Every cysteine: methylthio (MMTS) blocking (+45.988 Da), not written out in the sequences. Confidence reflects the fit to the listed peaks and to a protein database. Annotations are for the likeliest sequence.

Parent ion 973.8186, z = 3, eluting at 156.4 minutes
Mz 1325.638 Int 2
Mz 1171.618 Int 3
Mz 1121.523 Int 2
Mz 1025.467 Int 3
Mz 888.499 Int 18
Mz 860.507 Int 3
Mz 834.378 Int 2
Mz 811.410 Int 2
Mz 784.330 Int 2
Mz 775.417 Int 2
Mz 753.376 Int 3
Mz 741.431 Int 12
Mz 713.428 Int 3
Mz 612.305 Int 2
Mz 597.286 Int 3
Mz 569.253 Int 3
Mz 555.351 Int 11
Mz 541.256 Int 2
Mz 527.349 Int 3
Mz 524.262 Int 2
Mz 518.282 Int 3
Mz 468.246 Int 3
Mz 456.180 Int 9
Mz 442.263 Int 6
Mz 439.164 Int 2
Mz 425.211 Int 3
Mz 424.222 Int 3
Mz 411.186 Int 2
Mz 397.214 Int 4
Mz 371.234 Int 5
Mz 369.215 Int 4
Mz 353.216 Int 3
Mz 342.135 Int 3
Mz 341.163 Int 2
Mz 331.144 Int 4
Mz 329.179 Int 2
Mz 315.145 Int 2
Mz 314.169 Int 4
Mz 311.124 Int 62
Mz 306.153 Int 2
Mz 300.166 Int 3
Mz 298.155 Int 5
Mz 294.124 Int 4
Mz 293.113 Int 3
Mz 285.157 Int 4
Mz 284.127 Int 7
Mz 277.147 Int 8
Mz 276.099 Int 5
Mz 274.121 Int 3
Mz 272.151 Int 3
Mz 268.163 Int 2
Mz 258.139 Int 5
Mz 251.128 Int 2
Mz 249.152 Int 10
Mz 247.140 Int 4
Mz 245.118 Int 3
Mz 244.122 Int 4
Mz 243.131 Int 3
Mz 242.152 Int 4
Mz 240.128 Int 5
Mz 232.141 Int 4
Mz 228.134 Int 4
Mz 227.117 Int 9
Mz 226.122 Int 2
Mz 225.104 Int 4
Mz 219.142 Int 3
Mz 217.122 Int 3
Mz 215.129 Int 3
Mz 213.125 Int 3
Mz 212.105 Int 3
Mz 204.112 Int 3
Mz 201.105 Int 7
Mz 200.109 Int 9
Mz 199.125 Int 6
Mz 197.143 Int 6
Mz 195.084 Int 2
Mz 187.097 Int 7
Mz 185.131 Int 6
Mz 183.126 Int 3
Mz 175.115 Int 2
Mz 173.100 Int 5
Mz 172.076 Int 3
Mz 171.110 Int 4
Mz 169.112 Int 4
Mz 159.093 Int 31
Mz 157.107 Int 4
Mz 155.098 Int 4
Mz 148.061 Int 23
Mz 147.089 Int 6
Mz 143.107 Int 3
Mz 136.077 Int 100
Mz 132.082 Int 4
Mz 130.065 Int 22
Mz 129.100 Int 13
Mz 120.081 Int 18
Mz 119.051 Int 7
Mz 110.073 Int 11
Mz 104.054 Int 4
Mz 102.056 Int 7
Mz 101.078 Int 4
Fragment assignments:
148.061 → y_1 +E
311.124 → y_2 +Y
834.378 → y_6
1121.523 → y_9 +SSL
371.234 → b_3 +KEI
442.263 → b_4 +A
555.351 → b_5 +L
741.431 → b_6 +W
888.499 → b_7 +F
1171.618 → b_10 +PEG
293.113 → y_2-H2O
353.216 → b_3-H2O
213.125 → b_4-NH3++
860.507 → a_7
185.131 → IA internal
242.152 → GIA internal
274.121 → SW internal
314.169 → EIA internal
315.145 → WQ internal
468.246 → PEGIA internal
524.262 → LHSW internal
597.286 → PEGIAE internal
102.056 → immonium E
110.073 → immonium H
120.081 → immonium F
136.077 → immonium Y
159.093 → immonium W
Best match: KEIALWFPEGIAEWQSSLHSWIYE
ID confidence: 90%
Competing matches: n/a
Elemental formula: C140H195N31O38; Precursor mass error: +2.1 ppm; Cleavages seen: 10 of 23; Protein: Nucleoside diphosphate kinase (KY290_019527, A0ABQ7VHA0); Protein's organism: Solanum tuberosum

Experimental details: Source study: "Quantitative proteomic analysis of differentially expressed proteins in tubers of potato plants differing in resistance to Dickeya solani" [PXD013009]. The biological source of the sample is Solanum tuberosum. The study compares tuber proteomes of potato cultivars and diploid Solanum hybrid clones that are highly resistant or susceptible to the soft-rot bacterium Dickeya solani. Tubers were wounded and inoculated with bacteria, mock-inoculated with water, or left intact, and sampled 8 hours later for label-free proteomics. The sample: material: tuber tissue. The peptides come from proteins digested with trypsin. Measurements were performed with Q Exactive as the instrument.